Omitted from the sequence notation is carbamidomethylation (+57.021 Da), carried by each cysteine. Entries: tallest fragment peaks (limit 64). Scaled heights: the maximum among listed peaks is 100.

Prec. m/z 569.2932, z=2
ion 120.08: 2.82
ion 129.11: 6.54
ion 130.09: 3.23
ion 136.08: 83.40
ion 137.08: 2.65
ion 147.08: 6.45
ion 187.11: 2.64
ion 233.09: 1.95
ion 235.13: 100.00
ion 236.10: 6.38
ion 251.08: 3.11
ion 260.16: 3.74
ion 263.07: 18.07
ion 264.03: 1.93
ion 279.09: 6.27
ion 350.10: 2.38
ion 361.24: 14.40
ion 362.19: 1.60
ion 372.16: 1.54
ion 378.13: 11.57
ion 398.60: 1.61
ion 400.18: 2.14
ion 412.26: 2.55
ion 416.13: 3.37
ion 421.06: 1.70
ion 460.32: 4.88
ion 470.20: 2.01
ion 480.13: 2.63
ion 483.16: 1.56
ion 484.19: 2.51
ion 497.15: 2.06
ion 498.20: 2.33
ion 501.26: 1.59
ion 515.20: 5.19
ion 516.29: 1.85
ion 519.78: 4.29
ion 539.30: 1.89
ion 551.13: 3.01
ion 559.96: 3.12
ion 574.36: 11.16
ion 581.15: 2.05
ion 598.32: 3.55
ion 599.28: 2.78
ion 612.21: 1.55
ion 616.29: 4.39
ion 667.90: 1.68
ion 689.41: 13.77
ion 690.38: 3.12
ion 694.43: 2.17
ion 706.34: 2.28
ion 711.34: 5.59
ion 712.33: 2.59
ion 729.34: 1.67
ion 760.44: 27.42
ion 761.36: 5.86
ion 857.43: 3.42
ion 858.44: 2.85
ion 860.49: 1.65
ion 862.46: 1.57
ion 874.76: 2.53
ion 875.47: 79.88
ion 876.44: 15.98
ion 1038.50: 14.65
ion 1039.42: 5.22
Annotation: 235.13: a2, 136.08: imm. Y, 875.47: y8, 760.44: y7, 263.07: b2, 876.44: y8 isotope, 1038.50: y9, 361.24: y3, 689.41: y6, 378.13: b3, 574.36: y5, 129.11: y1-H2O, 147.08: y1, 761.36: y7 isotope, 1039.42: y9 isotope, 460.32: y4, 519.78: y9²⁺, 260.16: y2, 857.43: y8-H2O, 690.38: y6 isotope, 350.10: a3, 362.19: y3 isotope
Candidates:
- VYDADNVTLK (0.99)
Chemical formula: C50H80N12O18
Calculated monoisotopic mass: 1136.5714 Da
Mass error: +0.4 ppm
Intensity explained: 80%
Bond coverage: 9 of 9
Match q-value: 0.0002
Source protein: Helix-turn-helix domain-containing protein (N4G62_16140, A0ABU5LUG1)
Position in protein: 189-198
Precursor neutral mass: 1136.572 Da
Residues whose order the peaks leave open: none

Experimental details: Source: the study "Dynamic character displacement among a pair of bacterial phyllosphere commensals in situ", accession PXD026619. The study covers Rhizobium sp. Leaf68 and Sphingomonas sp. Leaf257. The proteins had been digested by trypsin. MS2 spectra: HCD, acquired on Orbitrap Fusion. Fragment tolerance: 0.5 m/z.